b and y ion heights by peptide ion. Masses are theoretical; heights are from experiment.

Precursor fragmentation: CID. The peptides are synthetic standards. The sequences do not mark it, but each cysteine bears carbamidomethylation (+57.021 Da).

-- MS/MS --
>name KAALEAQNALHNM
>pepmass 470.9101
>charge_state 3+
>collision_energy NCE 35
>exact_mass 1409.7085
mz | abundance | Ion
:-: | :-: | :-:
1147.622 | 1 | b(11)
1027.463 | 1 | y(9)
1010.563 | 1 | b(10)
898.420 | 13 | y(8)
897.479 | 15 | b(9)
827.383 | 33 | y(7)
826.442 | 47 | b(8)
712.399 | 121 | b(7)
699.324 | 338 | y(6)
641.814 | 188 | y(12)^2
631.336 | 1000 | b(12)^2
606.296 | 32 | y(11)^2
585.281 | 356 | y(5)
584.340 | 221 | b(6)
574.315 | 197 | b(11)^2
570.777 | 55 | y(10)^2
514.244 | 982 | y(4)
514.235 | 982 | y(9)^2
513.303 | 289 | b(5)
505.785 | 95 | b(10)^2
449.714 | 635 | y(8)^2
449.243 | 891 | b(9)^2
414.195 | 437 | y(7)^2
413.725 | 437 | b(8)^2
401.160 | 216 | y(3)
384.261 | 178 | b(4)
356.703 | 273 | b(7)^2
350.166 | 185 | y(6)^2
293.144 | 114 | y(5)^2
292.674 | 114 | b(6)^2
271.176 | 27 | b(3)
264.101 | 36 | y(2)
257.626 | 37 | y(4)^2
257.155 | 37 | b(5)^2
201.084 | 20 | y(3)^2
200.139 | 55 | b(2)
150.058 | 42 | y(1)
136.092 | 4 | b(3)^2

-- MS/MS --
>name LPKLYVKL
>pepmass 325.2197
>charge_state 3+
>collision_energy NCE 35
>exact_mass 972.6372
mz | abundance | Ion
:-: | :-: | :-:
763.508 | 1 | y(6)
714.455 | 1 | b(6)
635.413 | 10 | y(5)
615.386 | 1 | b(5)
522.329 | 7 | y(4)
452.323 | 1 | b(4)
430.784 | 1000 | y(7)^2
421.779 | 7 | b(7)^2
382.257 | 26 | y(6)^2
359.265 | 14 | y(3)
357.731 | 1 | b(6)^2
339.239 | 5 | b(3)
318.210 | 3 | y(5)^2
308.197 | 7 | b(5)^2
261.668 | 5 | y(4)^2
260.197 | 4 | y(2)
211.144 | 2 | b(2)
180.136 | 1 | y(3)^2
170.123 | 1 | b(3)^2
132.102 | 3 | y(1)

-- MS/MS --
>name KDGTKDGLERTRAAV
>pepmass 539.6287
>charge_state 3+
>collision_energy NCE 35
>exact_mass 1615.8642
mz | abundance | Ion
:-: | :-: | :-:
972.559 | 29 | y(9)
944.468 | 5 | b(9)
815.426 | 6 | b(8)
744.892 | 1000 | y(14)^2
714.881 | 20 | b(13)^2
702.342 | 5 | b(7)
687.378 | 522 | y(13)^2
679.363 | 46 | b(12)^2
673.410 | 10 | y(6)
658.868 | 38 | y(12)^2
645.320 | 72 | b(6)
608.344 | 61 | y(11)^2
601.312 | 3 | b(11)^2
550.788 | 1 | b(10)^2
544.296 | 18 | y(10)^2
530.293 | 87 | b(5)
517.309 | 55 | y(5)
486.783 | 673 | y(9)^2
472.738 | 8 | b(9)^2
416.262 | 8 | y(4)
408.217 | 6 | b(8)^2
402.198 | 13 | b(4)
337.209 | 18 | y(6)^2
323.164 | 3 | b(6)^2
301.151 | 2 | b(3)
260.160 | 1 | y(3)
244.129 | 20 | b(2)
189.123 | 3 | y(2)

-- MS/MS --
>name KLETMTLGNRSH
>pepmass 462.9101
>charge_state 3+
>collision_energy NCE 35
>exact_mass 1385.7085
mz | abundance | Ion
:-: | :-: | :-:
1016.494 | 18 | y(9)
988.513 | 1 | b(9)
915.447 | 10 | y(8)
874.470 | 10 | b(8)
817.449 | 31 | b(7)
784.406 | 66 | y(7)
704.365 | 179 | b(6)
683.358 | 130 | y(6)
629.814 | 1000 | y(11)^2
616.327 | 292 | b(11)^2
603.317 | 99 | b(5)
573.272 | 324 | y(10)^2
572.811 | 60 | b(10)^2
570.274 | 655 | y(5)
513.253 | 143 | y(4)
508.751 | 148 | y(9)^2
494.760 | 16 | b(9)^2
472.277 | 22 | b(4)
437.739 | 25 | b(8)^2
409.228 | 5 | b(7)^2
399.210 | 43 | y(3)
392.707 | 112 | y(7)^2
371.229 | 17 | b(3)
352.686 | 27 | b(6)^2
342.183 | 147 | y(6)^2
302.162 | 6 | b(5)^2
285.641 | 141 | y(5)^2
257.130 | 19 | y(4)^2
243.109 | 29 | y(2)
242.186 | 22 | b(2)
200.109 | 1 | y(3)^2
186.118 | 2 | b(3)^2
156.077 | 106 | y(1)

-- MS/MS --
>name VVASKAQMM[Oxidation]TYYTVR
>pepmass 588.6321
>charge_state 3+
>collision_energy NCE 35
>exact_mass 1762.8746
mz | abundance | Ion
:-: | :-: | :-:
1279.581 | 1 | y(10)
1226.591 | 1 | b(11)
1063.527 | 4 | b(10)
962.480 | 4 | b(9)
949.445 | 5 | y(7)
832.910 | 31 | y(14)^2
815.444 | 3 | b(8)
802.409 | 11 | y(6)
795.389 | 6 | b(14)^2
783.376 | 1000 | y(13)^2
747.858 | 52 | y(12)^2
745.855 | 11 | b(13)^2
704.342 | 11 | y(11)^2
701.362 | 30 | y(5)
695.331 | 8 | b(12)^2
684.404 | 6 | b(7)
640.294 | 8 | y(10)^2
613.799 | 23 | b(11)^2
604.776 | 39 | y(9)^2
556.345 | 24 | b(6)
538.298 | 38 | y(4)
532.267 | 37 | b(10)^2
485.308 | 21 | b(5)
481.744 | 12 | b(9)^2
475.226 | 6 | y(7)^2
408.226 | 1 | b(8)^2
375.235 | 9 | y(3)
357.213 | 7 | b(4)
351.184 | 1 | y(5)^2
274.187 | 2 | y(2)
270.181 | 6 | b(3)
269.653 | 10 | y(4)^2
243.158 | 1 | b(5)^2
199.144 | 65 | b(2)
188.121 | 1 | y(3)^2
175.119 | 1 | y(1)

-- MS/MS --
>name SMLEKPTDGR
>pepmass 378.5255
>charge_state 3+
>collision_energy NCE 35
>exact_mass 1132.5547
mz | abundance | Ion
:-: | :-: | :-:
787.402 | 1 | b(7)
686.354 | 2 | b(6)
673.363 | 2 | y(6)
589.301 | 2 | b(5)
545.268 | 27 | y(5)
523.769 | 37 | y(9)^2
480.229 | 51 | b(9)^2
461.206 | 19 | b(4)
458.248 | 1000 | y(8)^2
451.718 | 11 | b(8)^2
448.215 | 6 | y(4)
401.706 | 99 | y(7)^2
347.167 | 17 | y(3)
343.681 | 26 | b(6)^2
337.185 | 37 | y(6)^2
332.164 | 32 | b(3)
295.154 | 6 | b(5)^2
273.138 | 11 | y(5)^2
232.140 | 17 | y(2)
224.611 | 3 | y(4)^2
219.080 | 176 | b(2)
175.119 | 30 | y(1)

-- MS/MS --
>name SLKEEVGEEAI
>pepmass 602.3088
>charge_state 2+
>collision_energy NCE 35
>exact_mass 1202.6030
mz | abundance | Ion
:-: | :-: | :-:
1116.578 | 1 | y(10)
1072.516 | 317 | b(10)
1003.494 | 243 | y(9)
1001.479 | 348 | b(9)
875.399 | 173 | y(8)
872.436 | 437 | b(8)
746.357 | 23 | y(7)
743.393 | 65 | b(7)
686.372 | 1000 | b(6)
617.314 | 182 | y(6)
587.304 | 272 | b(5)
558.793 | 14 | y(10)^2
536.761 | 965 | b(10)^2
518.246 | 469 | y(5)
502.251 | 80 | y(9)^2
501.243 | 298 | b(9)^2
461.224 | 26 | y(4)
458.261 | 59 | b(4)
436.722 | 44 | b(8)^2
372.200 | 3 | b(7)^2
343.690 | 1 | b(6)^2
332.182 | 109 | y(3)
329.218 | 58 | b(3)
294.155 | 3 | b(5)^2
203.139 | 92 | y(2)
201.123 | 75 | b(2)

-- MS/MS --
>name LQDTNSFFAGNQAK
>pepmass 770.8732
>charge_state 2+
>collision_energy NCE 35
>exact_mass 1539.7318
mz | abundance | Ion
:-: | :-: | :-:
1394.634 | 77 | b(13)
1323.596 | 61 | b(12)
1299.596 | 1000 | y(12)
1195.538 | 45 | b(11)
1184.569 | 282 | y(11)
1083.522 | 338 | y(10)
1081.495 | 44 | b(10)
1024.473 | 159 | b(9)
969.479 | 492 | y(9)
953.436 | 149 | b(8)
882.447 | 467 | y(8)
806.368 | 138 | b(7)
735.378 | 868 | y(7)
714.331 | 122 | y(13)^2
659.299 | 103 | b(6)
650.302 | 27 | y(12)^2
592.788 | 6 | y(11)^2
588.310 | 655 | y(6)
572.267 | 93 | b(5)
542.265 | 2 | y(10)^2
517.273 | 577 | y(5)
485.243 | 3 | y(9)^2
460.251 | 88 | y(4)
458.225 | 61 | b(4)
368.193 | 1 | y(7)^2
357.177 | 109 | b(3)
346.208 | 39 | y(3)
242.150 | 106 | b(2)
218.150 | 4 | y(2)

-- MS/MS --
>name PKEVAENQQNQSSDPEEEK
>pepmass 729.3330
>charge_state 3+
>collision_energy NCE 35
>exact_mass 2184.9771
mz | abundance | Ion
:-: | :-: | :-:
1652.751 | 1 | b(15)
1555.698 | 16 | b(14)
1532.646 | 3 | y(13)
1440.671 | 4 | b(13)
1353.639 | 3 | b(12)
1290.544 | 26 | y(11)
1266.607 | 4 | b(11)
1162.486 | 181 | y(10)
1138.549 | 45 | b(10)
1048.443 | 136 | y(9)
1024.506 | 89 | b(9)
980.922 | 13 | y(17)^2
955.922 | 118 | b(17)^2
920.384 | 687 | y(8)
916.401 | 26 | y(16)^2
896.447 | 112 | b(8)
866.866 | 121 | y(15)^2
833.352 | 366 | y(7)
831.348 | 47 | y(14)^2
826.879 | 13 | b(15)^2
778.353 | 927 | b(14)^2
768.389 | 81 | b(7)
766.827 | 119 | y(13)^2
746.320 | 140 | y(6)
720.839 | 17 | b(13)^2
677.323 | 83 | b(12)^2
654.346 | 231 | b(6)
645.776 | 44 | y(11)^2
633.807 | 170 | b(11)^2
631.293 | 1000 | y(5)
581.747 | 27 | y(10)^2
569.778 | 94 | b(10)^2
534.241 | 22 | y(4)
525.303 | 126 | b(5)
524.725 | 9 | y(9)^2
512.757 | 72 | b(9)^2
460.696 | 6 | y(8)^2
454.266 | 115 | b(4)
448.727 | 33 | b(8)^2
417.180 | 6 | y(7)^2
405.198 | 39 | y(3)
384.698 | 2 | b(7)^2
373.664 | 2 | y(6)^2
355.198 | 49 | b(3)
316.150 | 4 | y(5)^2
276.155 | 52 | y(2)
227.637 | 1 | b(4)^2
226.155 | 38 | b(2)

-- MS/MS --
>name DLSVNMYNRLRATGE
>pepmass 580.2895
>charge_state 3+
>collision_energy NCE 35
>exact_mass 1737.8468
mz | abundance | Ion
:-: | :-: | :-:
1362.695 | 1 | b(11)
937.408 | 1 | b(8)
916.496 | 10 | y(8)
823.365 | 15 | b(7)
812.417 | 8 | y(14)^2
802.453 | 5 | y(7)
796.404 | 129 | b(14)^2
767.893 | 97 | b(13)^2
755.875 | 1000 | y(13)^2
717.370 | 22 | b(12)^2
712.359 | 292 | y(12)^2
662.825 | 234 | y(11)^2
660.302 | 8 | b(6)
646.352 | 9 | y(6)
605.803 | 31 | y(10)^2
603.800 | 6 | b(10)^2
547.258 | 23 | b(9)^2
540.283 | 68 | y(9)^2
533.268 | 33 | y(5)
529.262 | 14 | b(5)
458.752 | 15 | y(8)^2
415.219 | 19 | b(4)
401.730 | 16 | y(7)^2
377.167 | 7 | y(4)
316.150 | 41 | b(3)
306.130 | 5 | y(3)
267.138 | 2 | y(5)^2
229.118 | 114 | b(2)
205.082 | 14 | y(2)

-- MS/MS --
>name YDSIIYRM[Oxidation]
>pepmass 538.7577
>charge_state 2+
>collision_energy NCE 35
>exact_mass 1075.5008
mz | abundance | Ion
:-: | :-: | :-:
913.445 | 32 | y(7)
911.462 | 161 | b(7)
798.418 | 562 | y(6)
755.361 | 42 | b(6)
711.386 | 143 | y(5)
598.302 | 1000 | y(4)
592.298 | 190 | b(5)
485.218 | 730 | y(3)
479.214 | 187 | b(4)
457.226 | 11 | y(7)^2
456.235 | 42 | b(7)^2
399.713 | 119 | y(6)^2
366.130 | 127 | b(3)
356.197 | 4 | y(5)^2
322.154 | 147 | y(2)
299.655 | 22 | y(4)^2
279.098 | 289 | b(2)
166.053 | 59 | y(1)

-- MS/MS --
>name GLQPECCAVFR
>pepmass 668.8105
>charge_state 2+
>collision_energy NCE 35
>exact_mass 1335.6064
mz | abundance | Ion
:-: | :-: | :-:
1166.508 | 3 | y(9)
1162.502 | 22 | b(10)
1038.450 | 1000 | y(8)
1015.434 | 62 | b(9)
941.397 | 12 | y(7)
916.365 | 13 | b(8)
845.328 | 7 | b(7)
812.354 | 28 | y(6)
685.297 | 16 | b(6)
652.324 | 27 | y(5)
640.300 | 10 | y(10)^2
583.758 | 296 | y(9)^2
525.267 | 16 | b(5)
519.728 | 281 | y(8)^2
492.293 | 12 | y(4)
471.202 | 3 | y(7)^2
421.256 | 26 | y(3)
406.681 | 3 | y(6)^2
396.224 | 3 | b(4)
322.187 | 76 | y(2)
299.171 | 114 | b(3)

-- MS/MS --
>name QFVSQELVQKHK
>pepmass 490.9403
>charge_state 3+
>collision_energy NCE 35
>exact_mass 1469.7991
mz | abundance | Ion
:-: | :-: | :-:
1059.547 | 8 | b(9)
931.488 | 7 | b(8)
881.520 | 1 | y(7)
832.420 | 2 | b(7)
752.478 | 3 | y(6)
719.336 | 18 | b(6)
671.878 | 46 | y(11)^2
662.854 | 70 | b(11)^2
639.394 | 11 | y(5)
598.343 | 355 | y(10)^2
594.325 | 16 | b(10)^2
590.293 | 6 | b(5)
548.809 | 1000 | y(9)^2
540.325 | 121 | y(4)
505.293 | 70 | y(8)^2
462.235 | 14 | b(4)
441.264 | 115 | y(7)^2
412.267 | 12 | y(3)
376.742 | 82 | y(6)^2
375.203 | 6 | b(3)
320.200 | 21 | y(5)^2
284.172 | 71 | y(2)
276.134 | 28 | b(2)
270.666 | 4 | y(4)^2
206.637 | 1 | y(3)^2
147.113 | 14 | y(1)

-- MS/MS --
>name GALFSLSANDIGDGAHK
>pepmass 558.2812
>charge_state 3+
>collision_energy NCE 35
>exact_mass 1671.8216
mz | abundance | Ion
:-: | :-: | :-:
1261.606 | 1 | b(13)
1146.579 | 1 | b(12)
1084.502 | 1 | y(11)
997.470 | 1 | y(10)
976.473 | 3 | b(10)
926.433 | 3 | y(9)
861.446 | 1 | b(9)
812.390 | 2 | y(8)
808.407 | 1 | y(16)^2
772.889 | 257 | y(15)^2
747.404 | 4 | b(8)
716.347 | 1000 | y(14)^2
697.363 | 7 | y(7)
676.366 | 20 | b(7)
642.813 | 739 | y(13)^2
599.297 | 195 | y(12)^2
589.334 | 46 | b(6)
584.279 | 21 | y(6)
542.755 | 234 | y(11)^2
527.257 | 6 | y(5)
499.239 | 90 | y(10)^2
476.250 | 38 | b(5)
463.720 | 22 | y(9)^2
412.230 | 6 | y(4)
389.218 | 63 | b(4)
355.209 | 1 | y(3)
349.185 | 7 | y(7)^2
292.643 | 2 | y(6)^2
284.172 | 1 | y(2)
264.132 | 1 | y(5)^2
242.150 | 78 | b(3)
206.619 | 1 | y(4)^2